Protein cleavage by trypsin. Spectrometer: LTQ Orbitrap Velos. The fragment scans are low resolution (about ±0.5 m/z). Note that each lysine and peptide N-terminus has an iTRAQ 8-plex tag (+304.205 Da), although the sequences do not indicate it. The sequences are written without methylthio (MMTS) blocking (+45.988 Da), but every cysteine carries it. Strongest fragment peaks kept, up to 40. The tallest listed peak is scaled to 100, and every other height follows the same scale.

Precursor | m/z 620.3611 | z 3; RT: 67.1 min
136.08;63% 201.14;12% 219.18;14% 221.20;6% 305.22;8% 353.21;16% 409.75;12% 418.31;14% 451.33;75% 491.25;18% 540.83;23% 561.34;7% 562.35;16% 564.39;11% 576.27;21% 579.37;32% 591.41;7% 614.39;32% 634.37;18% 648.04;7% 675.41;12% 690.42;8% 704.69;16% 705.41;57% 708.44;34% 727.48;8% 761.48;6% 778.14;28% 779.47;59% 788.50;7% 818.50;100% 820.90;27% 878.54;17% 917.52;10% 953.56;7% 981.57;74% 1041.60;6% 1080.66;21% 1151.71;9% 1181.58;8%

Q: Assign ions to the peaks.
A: y1 +K at 451.33, y2 +Q at 579.37, y3 +E at 708.44, y4 +A at 779.47, y5 +V at 878.54, y6 +Y at 1041.60, b1 +L at 418.31, b3 +SE at 634.37, b4 +A at 705.41, b4^2 at 353.21, b5 +L at 818.50, b5^2 at 409.75, b6 +Y at 981.57, b6^2 at 491.25, b7 +V at 1080.66, b7^2 at 540.83, b8 +A at 1151.71, b8^2 at 576.27, b10^2 +EQ at 704.69, y2-H2O at 561.34, y2-NH3 at 562.35, y3-H2O at 690.42, y4-H2O at 761.48, a6 at 953.56, parent-H2O^3 at 614.39, imm. Y at 136.08

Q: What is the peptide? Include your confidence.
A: LSEALYVAEQK - very high

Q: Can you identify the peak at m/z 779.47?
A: At m/z 779.47 the ion is y4, which denotes the last 4 residues (AEQK), charge 1+.

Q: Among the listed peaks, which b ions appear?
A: b1, b3, b4, b5, b6, b7, b8 and b10.